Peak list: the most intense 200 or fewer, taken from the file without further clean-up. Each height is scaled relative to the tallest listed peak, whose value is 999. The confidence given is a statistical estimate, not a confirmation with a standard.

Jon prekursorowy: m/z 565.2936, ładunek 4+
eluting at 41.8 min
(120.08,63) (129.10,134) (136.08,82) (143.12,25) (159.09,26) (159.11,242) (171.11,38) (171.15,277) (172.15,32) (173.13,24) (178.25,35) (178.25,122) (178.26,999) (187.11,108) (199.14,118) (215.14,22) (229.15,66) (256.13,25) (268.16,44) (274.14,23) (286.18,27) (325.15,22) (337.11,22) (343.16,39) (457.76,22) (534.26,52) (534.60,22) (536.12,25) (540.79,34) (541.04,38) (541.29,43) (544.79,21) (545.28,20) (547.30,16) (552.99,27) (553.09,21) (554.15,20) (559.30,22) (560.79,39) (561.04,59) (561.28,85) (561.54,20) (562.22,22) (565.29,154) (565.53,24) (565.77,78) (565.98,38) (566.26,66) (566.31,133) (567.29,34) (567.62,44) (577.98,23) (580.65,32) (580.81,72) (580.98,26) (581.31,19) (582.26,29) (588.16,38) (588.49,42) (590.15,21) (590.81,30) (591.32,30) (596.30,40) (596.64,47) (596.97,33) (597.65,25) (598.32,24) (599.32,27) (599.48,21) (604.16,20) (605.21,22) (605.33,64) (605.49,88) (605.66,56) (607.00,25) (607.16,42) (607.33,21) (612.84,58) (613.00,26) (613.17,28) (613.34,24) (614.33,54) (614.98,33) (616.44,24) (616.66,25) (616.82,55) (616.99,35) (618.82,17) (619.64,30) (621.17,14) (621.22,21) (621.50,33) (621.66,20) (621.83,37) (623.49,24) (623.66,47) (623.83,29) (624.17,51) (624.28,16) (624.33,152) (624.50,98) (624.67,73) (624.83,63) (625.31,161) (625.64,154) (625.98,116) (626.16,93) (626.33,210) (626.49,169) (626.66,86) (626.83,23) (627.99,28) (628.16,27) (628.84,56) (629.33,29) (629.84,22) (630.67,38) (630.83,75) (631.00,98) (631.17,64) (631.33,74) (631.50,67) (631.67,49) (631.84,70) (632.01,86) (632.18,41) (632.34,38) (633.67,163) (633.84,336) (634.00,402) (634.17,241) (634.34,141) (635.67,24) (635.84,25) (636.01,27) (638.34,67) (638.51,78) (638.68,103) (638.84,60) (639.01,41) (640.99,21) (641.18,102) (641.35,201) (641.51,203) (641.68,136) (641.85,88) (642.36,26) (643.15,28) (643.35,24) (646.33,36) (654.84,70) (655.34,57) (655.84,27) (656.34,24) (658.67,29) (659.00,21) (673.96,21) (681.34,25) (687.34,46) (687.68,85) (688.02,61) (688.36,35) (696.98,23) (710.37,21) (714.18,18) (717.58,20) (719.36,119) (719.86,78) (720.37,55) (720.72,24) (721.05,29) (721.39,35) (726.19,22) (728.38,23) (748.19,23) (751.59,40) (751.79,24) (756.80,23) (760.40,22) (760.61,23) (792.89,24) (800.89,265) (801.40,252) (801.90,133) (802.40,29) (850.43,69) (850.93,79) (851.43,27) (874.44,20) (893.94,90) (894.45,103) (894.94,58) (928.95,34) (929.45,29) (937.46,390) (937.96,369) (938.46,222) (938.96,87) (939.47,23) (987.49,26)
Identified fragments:
mz,ion
136.08,imm. Y
171.15,a_2
172.15,a_2+i
199.14,b_2
256.13,int(SVS-H2O)
268.16,b_3-H2O
274.14,int(SVS)
286.18,b_3
457.76,y_8^2
534.26,y_13^3
534.60,y_13^3+i
559.30,b_6
560.79,precursor-H2O^4
561.04,precursor-NH3^4
561.28,precursor-NH3^4+i
561.54,precursor-NH3^4+2i
567.29,y_14^3
567.62,y_14^3+i
590.81,y_10^2
591.32,y_10^2+i
596.30,y_15^3
596.64,y_15^3+i
596.97,y_15^3+2i
625.31,y_16^3
625.64,y_16^3+i
625.98,y_16^3+2i
646.33,y_11-NH3^2
654.84,y_11^2
655.34,y_11^2+i
655.84,y_11^2+2i
656.34,y_11^2+3i
687.34,y_18^3
687.68,y_18^3+i
719.36,y_12^2
719.86,y_12^2+i
720.37,y_12^2+2i
800.89,y_13^2
801.40,y_13^2+i
801.90,y_13^2+2i
802.40,y_13^2+3i
850.43,y_14^2
850.93,y_14^2+i
851.43,y_14^2+2i
893.94,y_15^2
894.45,y_15^2+i
894.94,y_15^2+2i
928.95,y_16-NH3^2
929.45,y_16-NH3^2+i
937.46,y_16^2
937.96,y_16^2+i
938.46,y_16^2+2i
938.96,y_16^2+3i
Top candidate: VVSVSSVYEQHESTPLRGRQ (confidence 90%)
Calculated monoisotopic mass: 2257.1451 Da | Cleavages seen: 10 of 19 | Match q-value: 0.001 | Source protein: Fibronectin (FN1, P02751) | Taxon: Homo sapiens | Precursor neutral mass: 2257.145 Da | Order taken from the database: H11-E12, S13-Q20

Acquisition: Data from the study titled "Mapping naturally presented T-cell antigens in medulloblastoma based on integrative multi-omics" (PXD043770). The sample was prepared from Homo sapiens. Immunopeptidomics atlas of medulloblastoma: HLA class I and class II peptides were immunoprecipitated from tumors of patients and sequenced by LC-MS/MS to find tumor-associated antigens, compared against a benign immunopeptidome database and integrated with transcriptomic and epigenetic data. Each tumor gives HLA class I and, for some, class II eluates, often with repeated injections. The workflow contained no protease digestion step. Acquisition details: instrument Orbitrap Fusion Lumos, fragmentation HCD.